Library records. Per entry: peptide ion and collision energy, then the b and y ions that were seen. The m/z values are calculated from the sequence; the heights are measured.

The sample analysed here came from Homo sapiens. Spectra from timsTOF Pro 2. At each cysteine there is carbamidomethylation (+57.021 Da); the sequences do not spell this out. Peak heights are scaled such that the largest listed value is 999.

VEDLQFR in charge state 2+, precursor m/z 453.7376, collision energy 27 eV
229.118	277	b2
322.187	502	y2
344.145	269	b3
450.246	352	y3
457.229	269	b4
563.330	801	y4
678.357	999	y5
732.356	312	b6
807.400	973	y6

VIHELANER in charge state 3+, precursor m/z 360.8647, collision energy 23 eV
240.134	212	b4++
304.162	131	y2
350.219	205	b3
418.204	999	y3
434.717	198	y7++
479.261	316	b4
489.242	760	y4
592.345	363	b5
602.326	357	y5
663.382	37	b6
731.368	525	y6
868.427	161	y7

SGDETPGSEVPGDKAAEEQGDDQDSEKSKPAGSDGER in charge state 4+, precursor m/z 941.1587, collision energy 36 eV
260.088	888	b3
304.162	555	y2
389.130	740	b4
490.178	604	b5
566.291	432	y11++
630.813	629	y12++
788.353	900	y8
853.385	999	y16++
860.327	432	b9
959.395	617	b10
1150.475	284	b23++

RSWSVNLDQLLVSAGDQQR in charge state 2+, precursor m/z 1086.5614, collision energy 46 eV
603.284	400	y5
674.322	285	y6
1086.533	335	b9
1086.590	999	y10
1498.801	357	b13
1569.838	257	b14

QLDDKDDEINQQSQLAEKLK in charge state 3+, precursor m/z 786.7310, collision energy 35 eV
357.177	446	b3
388.292	563	y3
517.334	106	y4
643.857	627	y11++
701.456	425	y6
829.514	425	y7
916.546	340	y8
943.995	999	y16++
959.395	531	b8
1044.605	489	y9
1059.021	542	y18++
1186.522	489	b10

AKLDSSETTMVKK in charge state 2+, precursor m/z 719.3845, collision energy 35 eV
275.208	999	y2
606.364	442	y5
707.412	240	y6
832.405	817	b8
1010.519	394	y9
1125.546	327	y10
1238.630	288	y11

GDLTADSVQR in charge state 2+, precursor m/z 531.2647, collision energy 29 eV
286.140	239	b3
303.178	182	y2
387.187	68	b4
402.246	97	y3
489.278	209	y4
604.305	665	y5
675.342	999	y6
776.390	741	y7
889.474	139	y8

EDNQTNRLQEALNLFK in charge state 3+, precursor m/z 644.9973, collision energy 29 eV
245.077	278	b2
294.181	252	y2
359.120	308	b3
481.769	491	y8++
487.178	165	b4
521.308	204	y4
550.260	235	b9++
588.226	317	b5
614.781	56	b10++
616.362	999	y10++
634.392	265	y5
650.300	252	b11++
673.383	591	y11++
705.429	334	y6
706.842	96	b12++
723.907	434	y12++
787.936	274	y13++
834.472	426	y7
844.958	578	y14++
858.370	300	b7
902.471	226	y15++
962.531	161	y8
971.454	178	b8
1075.615	452	y9
1099.513	282	b9